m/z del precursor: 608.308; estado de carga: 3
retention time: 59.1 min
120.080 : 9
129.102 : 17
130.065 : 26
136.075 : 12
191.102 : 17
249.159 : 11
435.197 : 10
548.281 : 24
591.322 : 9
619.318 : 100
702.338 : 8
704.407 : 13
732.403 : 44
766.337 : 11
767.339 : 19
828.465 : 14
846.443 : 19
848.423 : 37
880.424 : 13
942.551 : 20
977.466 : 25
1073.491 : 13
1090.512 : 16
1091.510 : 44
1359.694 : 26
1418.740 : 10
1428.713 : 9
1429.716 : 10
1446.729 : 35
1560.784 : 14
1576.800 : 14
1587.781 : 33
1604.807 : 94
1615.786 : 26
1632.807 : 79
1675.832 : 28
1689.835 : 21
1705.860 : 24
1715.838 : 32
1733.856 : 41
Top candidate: RDYLALNEDLRSWTA, 50%; alternatively RDYIALNEDLRSWTA, 50%
I/L variants: identical fragment masses.
Neutral mass: 1821.902 Da
What each peak is (best match):
mz,ion
191.102,y2
848.423,y7
977.466,y8
1091.510,y9
435.197,b3
548.281,b4
619.318,b5
732.403,b6
846.443,b7
1090.512,b9
1359.694,b11
1446.729,b12
1632.807,b13
1733.856,b14
1073.491,b9-NH3
1428.713,b12-H2O
1615.786,b13-NH3
1715.838,b14-H2O
591.322,a5
704.407,a6
1418.740,a12
1604.807,a13
1705.860,a14
136.075,Y immonium
1429.716,b12-H2O isotope

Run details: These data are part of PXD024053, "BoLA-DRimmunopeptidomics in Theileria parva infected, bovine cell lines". Sample species: Bos taurus. Immunopeptidomics of Theileria parva-infected bovine lymphocyte cell lines with defined BoLA genotypes, to identify parasite peptides presented by BoLA-I and BoLA-DR as candidate T-cell antigens. These runs hold BoLA-DR (ILA-21) eluted peptides from individual cell lines, split into pooled odd and even HPLC fractions. There was no protease digestion in this experiment.